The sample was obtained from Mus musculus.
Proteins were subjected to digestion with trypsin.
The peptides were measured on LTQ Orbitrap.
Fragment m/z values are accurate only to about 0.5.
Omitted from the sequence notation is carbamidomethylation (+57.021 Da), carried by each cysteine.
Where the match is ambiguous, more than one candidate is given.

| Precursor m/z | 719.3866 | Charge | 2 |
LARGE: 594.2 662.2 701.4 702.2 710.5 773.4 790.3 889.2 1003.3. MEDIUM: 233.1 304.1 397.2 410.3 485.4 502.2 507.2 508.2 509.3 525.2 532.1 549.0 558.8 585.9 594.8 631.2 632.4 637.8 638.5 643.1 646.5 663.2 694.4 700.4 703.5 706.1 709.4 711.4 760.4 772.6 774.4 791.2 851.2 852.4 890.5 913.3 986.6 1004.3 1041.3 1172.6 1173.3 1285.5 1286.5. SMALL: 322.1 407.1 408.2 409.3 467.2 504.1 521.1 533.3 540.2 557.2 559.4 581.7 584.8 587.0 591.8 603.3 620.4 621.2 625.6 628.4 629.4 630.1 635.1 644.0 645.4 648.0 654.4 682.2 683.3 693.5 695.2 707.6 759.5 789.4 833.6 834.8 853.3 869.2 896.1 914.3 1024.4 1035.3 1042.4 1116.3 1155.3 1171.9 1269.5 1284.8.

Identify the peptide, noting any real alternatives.
YSALNVQHQMLK[Label:13C(6)]
Reliability: 99%

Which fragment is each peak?
b3-H2O 304.1 | b3 322.1 | y3 397.2 | a4 407.1 | y8^2+ 502.2 | y4-H2O 507.2 | y4-NH3 508.2 | a5 521.1 | y4 525.2 | b5-NH3 532.1 | b5-NH3 isotope 533.3 | b5 549.0 | y9^2+ 558.8 | y10^2+ 594.2 | b6-H2O 630.1 | b6-NH3 631.2 | y11^2+ 637.8 | b6 648.0 | y5 662.2 | y5 isotope 663.2 | precursor-H2O^2+ 710.5 | y6 790.3 | y6 isotope 791.2 | y7 889.2 | b8 913.3 | b8 isotope 914.3 | y8 1003.3 | y8 isotope 1004.3 | b9-NH3 1024.4 | b9 1041.3 | b9 isotope 1042.4 | y9 1116.3 | b10-NH3 1155.3 | b11 1285.5

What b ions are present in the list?
b3, b5, b6, b8, b9 and b11.

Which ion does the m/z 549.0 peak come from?
The annotation at m/z 549.0 is b5, which stands for the first 5 residues (YSALN), charge 1+.

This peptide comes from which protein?
Golgi integral membrane protein 4 (Golim4, Q8BXA1), residues 111 to 122.